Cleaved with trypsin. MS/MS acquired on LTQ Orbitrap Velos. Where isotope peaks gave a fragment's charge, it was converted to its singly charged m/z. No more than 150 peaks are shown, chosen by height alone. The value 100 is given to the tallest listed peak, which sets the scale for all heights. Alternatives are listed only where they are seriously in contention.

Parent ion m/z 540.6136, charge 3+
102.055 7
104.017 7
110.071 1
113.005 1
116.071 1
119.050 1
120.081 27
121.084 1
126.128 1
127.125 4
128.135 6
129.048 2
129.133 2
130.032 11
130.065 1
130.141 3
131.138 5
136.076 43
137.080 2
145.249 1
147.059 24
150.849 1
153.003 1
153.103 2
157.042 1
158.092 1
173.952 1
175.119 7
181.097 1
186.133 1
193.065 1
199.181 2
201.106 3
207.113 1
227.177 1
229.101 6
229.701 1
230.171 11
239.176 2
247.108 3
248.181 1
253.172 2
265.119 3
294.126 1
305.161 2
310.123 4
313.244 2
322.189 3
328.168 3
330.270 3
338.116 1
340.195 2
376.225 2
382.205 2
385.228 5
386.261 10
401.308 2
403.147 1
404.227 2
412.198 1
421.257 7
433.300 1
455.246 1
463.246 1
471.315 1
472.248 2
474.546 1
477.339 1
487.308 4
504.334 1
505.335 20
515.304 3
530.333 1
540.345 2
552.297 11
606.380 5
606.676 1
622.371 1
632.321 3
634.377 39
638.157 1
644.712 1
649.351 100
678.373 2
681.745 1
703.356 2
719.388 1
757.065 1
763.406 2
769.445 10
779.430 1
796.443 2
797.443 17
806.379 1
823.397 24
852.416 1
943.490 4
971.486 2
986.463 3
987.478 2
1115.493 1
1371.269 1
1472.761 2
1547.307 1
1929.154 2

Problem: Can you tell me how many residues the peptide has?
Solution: Length: 10 residues.

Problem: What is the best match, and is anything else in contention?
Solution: FK[TMT6plex]EYC[Propionamide]PMVFR
Posterior probability: 99%
Other candidates: none

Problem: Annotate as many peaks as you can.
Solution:
649.351,y5
136.076,immonium Y
634.377,b3
120.081,immonium F
823.397,y6
505.335,b2
797.443,b4
552.297,y4
230.171,intact tag
769.445,a4
421.257,y3
102.055,immonium E
175.119,y1
128.135,reporter
229.101,internal PM
606.380,a3
131.138,reporter
943.490,a5
487.308,internal K[TMT6plex]E
310.123,internal YC[Propionamide]-CO
127.125,reporter
322.189,y2
201.106,internal PM-CO
986.463,y7
328.168,internal PMV
632.321,y5-NH3
130.141,reporter
971.486,b5
1472.761,y9
137.080,immonium Y 13C
305.161,y2-NH3
404.227,y3-NH3
129.133,reporter
253.172,b2²⁺
338.116,internal YC[Propionamide]
158.092,y1-NH3
126.128,reporter
1115.493,y8
121.084,immonium F 13C
403.147,internal C[Propionamide]PM
412.198,y6²⁺
779.430,b4-H2O
477.339,a2

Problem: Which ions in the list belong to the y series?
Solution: y1, y2, y3, y4, y5, y6, y7, y8 and y9.